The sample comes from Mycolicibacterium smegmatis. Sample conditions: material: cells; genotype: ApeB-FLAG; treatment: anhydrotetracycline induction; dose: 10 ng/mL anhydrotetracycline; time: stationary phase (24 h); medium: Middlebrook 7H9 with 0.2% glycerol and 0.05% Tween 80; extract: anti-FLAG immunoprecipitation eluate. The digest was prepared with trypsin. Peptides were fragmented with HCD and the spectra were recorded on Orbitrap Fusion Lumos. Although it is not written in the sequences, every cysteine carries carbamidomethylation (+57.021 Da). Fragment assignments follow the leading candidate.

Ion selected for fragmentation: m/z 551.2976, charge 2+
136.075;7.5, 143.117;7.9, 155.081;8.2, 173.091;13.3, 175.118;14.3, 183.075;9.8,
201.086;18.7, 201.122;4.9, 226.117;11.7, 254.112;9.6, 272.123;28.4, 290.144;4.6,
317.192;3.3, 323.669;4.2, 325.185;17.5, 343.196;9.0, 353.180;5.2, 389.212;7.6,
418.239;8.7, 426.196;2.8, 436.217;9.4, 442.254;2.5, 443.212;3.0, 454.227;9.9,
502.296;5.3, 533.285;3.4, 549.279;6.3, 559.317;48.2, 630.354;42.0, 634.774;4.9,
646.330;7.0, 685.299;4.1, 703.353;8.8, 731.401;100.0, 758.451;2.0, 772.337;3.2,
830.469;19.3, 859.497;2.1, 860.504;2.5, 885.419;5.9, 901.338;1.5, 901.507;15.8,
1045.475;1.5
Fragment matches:
ion	m/z
a2	173.091
y1	175.118
b2-H2O	183.075
b2	201.086
int. VT	201.122
b3-H2O	254.112
b3	272.123
y2	290.144
int. AAVT	343.196
b4-H2O	353.180
y3	389.212
y9-H2O²⁺	442.254
b5-H2O	454.227
y4	502.296
y5	559.317
y6	630.354
y7	731.401
y8	830.469
y9	901.507
Best match: EAAVTAGLVDR
Assignment confidence: near certain, 99%
PTMs: none; Molecular formula: C46H80N14O17; Mass error: -1.8 ppm; Bonds covered: 9 of 10; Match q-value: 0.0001; Protein: Signal peptide peptidase SppA, 67K type (sppA, A0QSH0); Location: 232-242; Species: Mycolicibacterium smegmatis; Measured neutral mass: 1100.581 Da
Probable second peptide in the scan: YEHRADLPCGSTIGPMTAAR [z=4] - y3 317.192, y4 418.239, y5 549.279, y6 646.330, y7 703.353, b6 772.337, b7 885.419